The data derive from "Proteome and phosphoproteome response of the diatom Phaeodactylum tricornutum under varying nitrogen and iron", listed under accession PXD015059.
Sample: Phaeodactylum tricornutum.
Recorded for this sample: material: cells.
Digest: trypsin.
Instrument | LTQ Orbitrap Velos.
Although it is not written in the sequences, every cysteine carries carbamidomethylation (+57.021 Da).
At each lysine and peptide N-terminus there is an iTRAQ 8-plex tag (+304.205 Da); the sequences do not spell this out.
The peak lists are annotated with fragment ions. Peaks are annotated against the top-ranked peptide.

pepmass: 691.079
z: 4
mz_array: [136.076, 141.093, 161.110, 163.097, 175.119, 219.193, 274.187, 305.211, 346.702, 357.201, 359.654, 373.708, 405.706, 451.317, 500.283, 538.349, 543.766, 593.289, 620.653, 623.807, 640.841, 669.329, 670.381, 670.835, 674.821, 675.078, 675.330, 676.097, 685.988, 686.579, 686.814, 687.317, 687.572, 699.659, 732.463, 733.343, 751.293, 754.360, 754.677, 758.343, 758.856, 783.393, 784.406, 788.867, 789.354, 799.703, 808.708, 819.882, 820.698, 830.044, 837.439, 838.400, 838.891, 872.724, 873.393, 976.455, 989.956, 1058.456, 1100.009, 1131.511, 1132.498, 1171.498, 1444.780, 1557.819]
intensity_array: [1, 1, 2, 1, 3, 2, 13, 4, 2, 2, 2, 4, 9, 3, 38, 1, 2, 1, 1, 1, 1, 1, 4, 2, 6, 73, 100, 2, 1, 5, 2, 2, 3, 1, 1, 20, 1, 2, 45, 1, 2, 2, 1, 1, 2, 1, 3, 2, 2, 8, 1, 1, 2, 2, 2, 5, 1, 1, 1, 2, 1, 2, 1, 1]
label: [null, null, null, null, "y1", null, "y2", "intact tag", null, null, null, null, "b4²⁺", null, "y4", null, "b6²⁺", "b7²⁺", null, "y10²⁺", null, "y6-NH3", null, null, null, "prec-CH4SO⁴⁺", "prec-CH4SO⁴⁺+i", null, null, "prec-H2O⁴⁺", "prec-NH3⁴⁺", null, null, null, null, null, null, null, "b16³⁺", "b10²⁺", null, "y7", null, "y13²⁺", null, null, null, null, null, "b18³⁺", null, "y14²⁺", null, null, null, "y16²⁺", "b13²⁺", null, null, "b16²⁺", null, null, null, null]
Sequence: SRM(+15.99)DFEVSQDRFCPADPEVR
Conf.: fairly high
Molecular formula: C109[13C]7H181N34[15N]O39S2 | Matched intensity: 77% | Bonds covered: 8 of 19 | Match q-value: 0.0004